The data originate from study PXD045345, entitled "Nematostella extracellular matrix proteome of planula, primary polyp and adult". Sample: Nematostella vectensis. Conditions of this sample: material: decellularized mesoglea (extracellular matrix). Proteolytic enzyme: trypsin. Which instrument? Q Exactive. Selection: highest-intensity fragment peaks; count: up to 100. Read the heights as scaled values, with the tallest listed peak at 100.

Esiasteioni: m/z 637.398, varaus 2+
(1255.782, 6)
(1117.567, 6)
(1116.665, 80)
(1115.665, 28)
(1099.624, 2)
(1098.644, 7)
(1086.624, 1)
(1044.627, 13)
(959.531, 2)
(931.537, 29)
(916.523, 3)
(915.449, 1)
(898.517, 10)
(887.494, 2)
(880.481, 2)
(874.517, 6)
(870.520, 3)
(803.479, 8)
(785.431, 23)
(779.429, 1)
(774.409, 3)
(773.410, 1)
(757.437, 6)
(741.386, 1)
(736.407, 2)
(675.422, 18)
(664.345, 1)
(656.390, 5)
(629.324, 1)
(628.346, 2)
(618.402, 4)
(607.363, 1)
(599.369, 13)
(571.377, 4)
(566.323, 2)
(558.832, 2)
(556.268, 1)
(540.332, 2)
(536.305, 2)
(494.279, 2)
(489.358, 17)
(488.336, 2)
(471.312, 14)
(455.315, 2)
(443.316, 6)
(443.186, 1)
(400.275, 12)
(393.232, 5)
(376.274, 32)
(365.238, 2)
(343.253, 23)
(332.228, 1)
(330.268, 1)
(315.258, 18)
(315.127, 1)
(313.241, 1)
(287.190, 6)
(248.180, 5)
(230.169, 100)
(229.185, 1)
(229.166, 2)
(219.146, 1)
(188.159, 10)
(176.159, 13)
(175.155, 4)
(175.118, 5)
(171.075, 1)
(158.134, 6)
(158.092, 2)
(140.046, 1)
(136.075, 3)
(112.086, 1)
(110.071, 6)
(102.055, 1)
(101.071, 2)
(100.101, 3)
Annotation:
101.071  immonium Q
102.055  immonium E
230.169  intact tag
315.127  QGE internal
315.258  a1
343.253  b1
376.274  y1
400.275  b2
443.316  a3
471.312  b3
489.358  y2
571.377  a4
599.369  b4
618.402  y3
656.390  b5
675.422  y4
757.437  a6
785.431  b6
803.479  y5
870.520  a7
874.517  y6
898.517  b7
931.537  y7
Suggested sequence: (tmt)-LGAQGEIK(tmt) - near certain
Modified residues: a TMT 6/10/11-plex tag on the N-terminus and a TMT 6/10/11-plex tag on K8
Calculated mass: 1272.7807 Da
Intensity explained: 57%
Bonds covered: 7 of 7
From protein: L-fucose kinase (NEMVEDRAFT_v1g168454, A7SAS0)
Neutral mass: 1272.781 Da
Order not fixed by the main ion series: none